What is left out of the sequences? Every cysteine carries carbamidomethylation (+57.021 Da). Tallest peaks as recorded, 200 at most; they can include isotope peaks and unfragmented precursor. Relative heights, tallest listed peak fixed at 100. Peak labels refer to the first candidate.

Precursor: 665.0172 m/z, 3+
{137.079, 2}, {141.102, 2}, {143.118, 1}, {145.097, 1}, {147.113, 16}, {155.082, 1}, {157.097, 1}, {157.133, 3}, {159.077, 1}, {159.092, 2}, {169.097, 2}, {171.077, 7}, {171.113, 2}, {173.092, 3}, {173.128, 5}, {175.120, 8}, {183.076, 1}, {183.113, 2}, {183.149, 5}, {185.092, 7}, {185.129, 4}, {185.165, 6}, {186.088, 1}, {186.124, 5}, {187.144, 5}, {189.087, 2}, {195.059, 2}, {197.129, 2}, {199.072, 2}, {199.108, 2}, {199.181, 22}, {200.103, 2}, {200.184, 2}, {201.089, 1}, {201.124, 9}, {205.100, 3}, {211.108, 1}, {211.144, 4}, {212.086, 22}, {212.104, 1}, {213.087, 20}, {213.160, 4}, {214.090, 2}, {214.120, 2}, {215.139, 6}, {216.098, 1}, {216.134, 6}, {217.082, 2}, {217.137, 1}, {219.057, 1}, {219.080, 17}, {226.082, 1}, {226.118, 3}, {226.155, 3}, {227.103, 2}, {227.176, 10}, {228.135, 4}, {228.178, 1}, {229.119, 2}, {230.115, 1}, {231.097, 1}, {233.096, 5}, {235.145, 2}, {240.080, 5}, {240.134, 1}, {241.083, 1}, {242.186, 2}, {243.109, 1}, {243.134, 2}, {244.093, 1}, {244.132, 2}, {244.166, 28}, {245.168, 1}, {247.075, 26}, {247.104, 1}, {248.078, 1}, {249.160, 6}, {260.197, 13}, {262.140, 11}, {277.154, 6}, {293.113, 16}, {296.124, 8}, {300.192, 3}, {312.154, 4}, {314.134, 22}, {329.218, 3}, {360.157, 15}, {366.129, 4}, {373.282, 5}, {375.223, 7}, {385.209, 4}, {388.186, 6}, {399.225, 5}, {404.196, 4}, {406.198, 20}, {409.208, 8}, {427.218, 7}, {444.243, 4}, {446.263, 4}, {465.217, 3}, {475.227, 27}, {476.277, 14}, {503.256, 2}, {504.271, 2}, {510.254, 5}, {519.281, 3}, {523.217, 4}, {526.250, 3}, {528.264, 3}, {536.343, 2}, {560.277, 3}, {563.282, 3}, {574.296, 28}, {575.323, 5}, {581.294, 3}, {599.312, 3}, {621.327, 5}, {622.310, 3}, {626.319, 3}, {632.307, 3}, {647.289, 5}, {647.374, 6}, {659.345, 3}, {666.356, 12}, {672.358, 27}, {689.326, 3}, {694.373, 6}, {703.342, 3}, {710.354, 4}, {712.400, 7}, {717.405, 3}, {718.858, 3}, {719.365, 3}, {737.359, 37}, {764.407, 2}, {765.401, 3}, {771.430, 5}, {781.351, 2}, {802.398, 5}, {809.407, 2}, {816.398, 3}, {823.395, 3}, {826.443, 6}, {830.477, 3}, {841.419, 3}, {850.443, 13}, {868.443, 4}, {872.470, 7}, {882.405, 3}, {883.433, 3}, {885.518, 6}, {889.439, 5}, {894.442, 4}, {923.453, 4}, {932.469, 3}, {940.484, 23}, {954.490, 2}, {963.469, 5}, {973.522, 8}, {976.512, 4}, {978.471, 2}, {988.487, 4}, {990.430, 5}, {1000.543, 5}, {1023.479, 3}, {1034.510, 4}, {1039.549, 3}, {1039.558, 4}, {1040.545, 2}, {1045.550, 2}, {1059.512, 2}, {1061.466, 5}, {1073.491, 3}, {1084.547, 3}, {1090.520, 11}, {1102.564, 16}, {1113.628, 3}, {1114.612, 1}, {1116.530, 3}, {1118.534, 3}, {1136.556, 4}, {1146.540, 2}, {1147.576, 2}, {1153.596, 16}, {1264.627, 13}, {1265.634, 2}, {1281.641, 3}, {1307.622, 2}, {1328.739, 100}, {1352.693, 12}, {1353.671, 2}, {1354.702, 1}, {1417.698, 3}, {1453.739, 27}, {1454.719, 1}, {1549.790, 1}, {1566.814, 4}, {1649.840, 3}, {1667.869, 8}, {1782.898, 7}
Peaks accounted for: y13 1453.739 | y8 940.484 | internal PDT 314.134 | y10 1153.596 | y1 147.113 | y4 476.277 | b12-NH3 1264.627 | y12 1352.693 | y2 262.140 | internal PDT-H2O 296.124 | b4-H2O 409.208 | y15 1667.869 | b4 427.218 | y16 1782.898 | y3 375.223 | y7 826.443 | b7-H2O 694.373 | a2 183.149 | a4 399.225 | y8-NH3 923.453 | y14 1566.814 | y9 1039.558 | b2 211.144 | internal PDTLT 528.264 | y13-NH3++ iso1 719.365 | precursor-NH3+++ 659.345 | b12 1281.641 | internal VNNH 465.217 | y13-NH3++ 718.858 | y16-NH3++ 883.433 | b9 954.490 | y2-H2O 244.132 | y7-NH3 809.407 | b12-NH3 iso1 1265.634 | y14-NH3 1549.790
Rank 1: IPDTLTAQNVNNHVTLDK
Match confidence: 99%
Mods: none | Molecular formula: C85H141N25O30 | Error: +1.1 ppm | Protein match: Uncharacterized protein (SMACR_06292, A0A8S8ZWH9) | Taxon: Sordaria macrospora | Neutral mass: 1992.030 Da | Stretches of unproven order: I1-P2, A7-Q8, H13-V14

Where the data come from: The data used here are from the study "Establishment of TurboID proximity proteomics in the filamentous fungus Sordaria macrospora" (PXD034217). organism=Sordaria macrospora. Digestion of the proteins employed trypsin. Acquired on Q Exactive HF. Charge deconvolution was applied to those fragments whose charge was readable.